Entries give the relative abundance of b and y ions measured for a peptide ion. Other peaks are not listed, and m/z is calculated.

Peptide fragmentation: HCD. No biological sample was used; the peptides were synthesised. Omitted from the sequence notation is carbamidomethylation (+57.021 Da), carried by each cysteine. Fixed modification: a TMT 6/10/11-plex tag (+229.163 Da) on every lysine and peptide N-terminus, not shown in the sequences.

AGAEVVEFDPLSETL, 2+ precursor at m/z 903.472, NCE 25
132.102   30 = y1
233.150   200 = y2
301.207   20 = b1
362.192   30 = y3
429.266   20 = b3
449.224   40 = y4
558.308   70 = b4
657.377   200 = b5
659.361   290 = y6
756.445   370 = b6
774.388   70 = y7
885.488   290 = b7
1032.556   310 = b8
1050.499   20 = y9
1147.583   999 = b9
1149.567   10 = y10
1244.636   20 = b10
1357.720   190 = b11
1444.752   60 = b12
1573.795   30 = b13

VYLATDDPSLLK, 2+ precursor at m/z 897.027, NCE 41
329.239   999 = b1
376.276   619 = y1
489.360   300 = y2
492.302   799 = b2
602.444   110 = y3
605.386   370 = b3
676.423   190 = b4
689.476   60 = y4
777.471   40 = b5
786.529   549 = y5
892.498   110 = b6
901.556   50 = y6
1007.525   210 = b7
1016.583   20 = y7
1117.630   20 = y8
1188.667   20 = y9
1191.609   20 = b9

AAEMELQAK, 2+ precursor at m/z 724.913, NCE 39
301.207   679 = b1
372.244   370 = b2
376.276   819 = y1
447.313   639 = y2
501.287   929 = b3
575.371   440 = y3
632.328   410 = b4
688.456   390 = y4
761.370   999 = b5
817.498   300 = y5
874.454   420 = b6
948.539   250 = y6
1002.513   470 = b7
1073.550   220 = b8
1077.581   190 = y7
1148.618   240 = y8

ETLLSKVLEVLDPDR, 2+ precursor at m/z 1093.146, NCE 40
175.119   450 = y1
290.146   10 = y2
359.213   90 = b1
387.199   999 = y3
460.260   90 = b2
502.226   20 = y4
573.345   110 = b3
615.397   50 = b7 2+
671.939   30 = b8 2+
686.429   70 = b4
714.378   40 = y6
736.460   80 = b9 2+
773.461   40 = b5
785.995   20 = b10 2+
900.050   50 = b12 2+
914.043   20 = y14 2+
1130.719   80 = b6
1229.787   60 = b7
1342.871   30 = b8
1471.914   50 = b9
1799.093   40 = b12

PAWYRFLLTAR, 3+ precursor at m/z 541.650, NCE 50
175.119   999 = y1
246.156   140 = y2
347.204   130 = y3
398.260   909 = b2
452.256   200 = b5 2+
460.288   210 = y4
525.790   70 = b6 2+
573.372   100 = y5
582.332   70 = b7 2+
584.339   350 = b3
720.440   150 = y6
747.403   120 = b4

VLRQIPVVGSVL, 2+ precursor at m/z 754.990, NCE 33
231.170   111 = y2
468.813   74 = b6 2+
474.292   37 = y5
518.347   222 = b7 2+
567.882   370 = b8 2+
596.392   259 = b9 2+
639.908   999 = b10 2+
670.413   111 = y7
689.443   666 = b11 2+
839.566   185 = b5
1035.688   111 = b7
1134.756   74 = b8
1191.777   37 = b9
1278.810   74 = b10

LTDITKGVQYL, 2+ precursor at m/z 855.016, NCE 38
132.102   40 = y1
295.165   50 = y2
343.254   480 = b1
423.224   20 = y3
444.302   160 = b2
559.329   999 = b3
565.863   230 = b6 2+
594.374   519 = b7 2+
633.369   10 = y9 2+
643.908   609 = b8 2+
672.413   220 = b4
707.937   969 = b9 2+
773.461   140 = b5
789.469   280 = b10 2+
936.572   120 = y6
1037.619   170 = y7
1130.719   90 = b6
1150.703   190 = y8
1187.740   50 = b7
1265.730   60 = y9
1286.808   30 = b8
1366.778   150 = y10

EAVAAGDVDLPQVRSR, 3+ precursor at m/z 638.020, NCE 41
175.119   160 = y1
259.164   10 = y4 2+
262.151   70 = y2
359.213   230 = b1
371.720   569 = y6 2+
418.252   30 = y3
428.262   999 = y7 2+
430.250   390 = b2
485.775   20 = y8 2+
517.320   30 = y4
529.318   519 = b3
535.309   140 = y9 2+
600.355   519 = b4
645.379   40 = y5
656.852   20 = y12 2+
671.393   170 = b5
692.371   40 = y13 2+
728.414   90 = b6
741.905   20 = y14 2+
742.432   220 = y6
777.423   30 = y15 2+
843.441   490 = b7
855.516   100 = y7
942.509   30 = b8
970.543   30 = y8
1057.536   270 = b9
1069.611   20 = y9
1170.620   20 = b10
1241.660   10 = y11
1383.734   10 = y13

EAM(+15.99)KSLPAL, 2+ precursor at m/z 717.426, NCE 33
203.139   20 = y2
300.192   320 = y3
359.213   110 = b1
413.276   20 = y4
430.250   40 = b2
467.775   40 = b4 2+
511.291   170 = b5 2+
567.833   999 = b6 2+
577.285   10 = b3
616.360   50 = b7 2+
651.878   320 = b8 2+
857.566   20 = y6
1004.601   10 = y7
1021.575   20 = b5
1075.638   30 = y8
1134.659   80 = b6